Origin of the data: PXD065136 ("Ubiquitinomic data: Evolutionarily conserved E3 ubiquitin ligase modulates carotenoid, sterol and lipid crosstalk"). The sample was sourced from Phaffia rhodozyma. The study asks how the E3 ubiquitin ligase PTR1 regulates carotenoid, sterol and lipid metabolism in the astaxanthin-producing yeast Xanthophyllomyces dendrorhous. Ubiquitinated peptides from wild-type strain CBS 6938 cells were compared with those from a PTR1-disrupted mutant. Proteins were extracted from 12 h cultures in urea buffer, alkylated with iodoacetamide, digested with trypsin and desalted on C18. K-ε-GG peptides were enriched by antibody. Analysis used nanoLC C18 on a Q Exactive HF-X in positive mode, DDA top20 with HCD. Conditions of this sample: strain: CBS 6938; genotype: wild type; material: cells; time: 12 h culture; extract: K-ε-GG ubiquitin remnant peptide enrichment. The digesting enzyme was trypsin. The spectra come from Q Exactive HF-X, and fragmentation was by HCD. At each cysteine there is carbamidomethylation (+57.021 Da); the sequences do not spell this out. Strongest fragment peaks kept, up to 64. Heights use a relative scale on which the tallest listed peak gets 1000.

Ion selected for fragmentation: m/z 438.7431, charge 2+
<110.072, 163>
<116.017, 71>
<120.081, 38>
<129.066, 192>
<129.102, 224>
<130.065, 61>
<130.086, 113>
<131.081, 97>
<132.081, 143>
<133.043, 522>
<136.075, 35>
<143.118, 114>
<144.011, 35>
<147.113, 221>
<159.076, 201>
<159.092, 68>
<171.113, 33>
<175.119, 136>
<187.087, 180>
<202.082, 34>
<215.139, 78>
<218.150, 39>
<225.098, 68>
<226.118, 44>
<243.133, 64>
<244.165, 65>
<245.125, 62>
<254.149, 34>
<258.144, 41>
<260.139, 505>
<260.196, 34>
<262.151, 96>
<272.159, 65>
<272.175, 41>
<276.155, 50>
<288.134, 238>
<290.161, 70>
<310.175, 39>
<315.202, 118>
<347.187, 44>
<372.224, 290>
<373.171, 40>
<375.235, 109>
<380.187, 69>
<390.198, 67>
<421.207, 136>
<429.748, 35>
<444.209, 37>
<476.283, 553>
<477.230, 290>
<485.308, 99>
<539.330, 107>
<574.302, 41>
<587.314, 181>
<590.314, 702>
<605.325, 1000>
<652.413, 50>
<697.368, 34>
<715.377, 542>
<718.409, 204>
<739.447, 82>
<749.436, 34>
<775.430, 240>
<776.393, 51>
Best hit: TGIETISR
Confidence: firm, 99%
Modified residues: none; Intensity explained: 32%; Backbone bonds with an ion: 7 of 7; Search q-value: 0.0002; Source protein: Imidazoleglycerol phosphate synthase (A0A0F7SEN8); Location: 402-409; Taxon: Phaffia rhodozyma; Measured neutral mass: 875.472 Da
Assignments: {"131.08": "a2+", "159.08": "b2+", "175.12": "y1+", "244.17": "a3+", "245.13": "y2-NH3+", "254.15": "b3-H2O+", "262.15": "y2+", "272.16": "b3+", "375.24": "y3+", "476.28": "y4+", "587.31": "y5-H2O+", "605.33": "y5+", "718.41": "y6+", "775.43": "y7+"}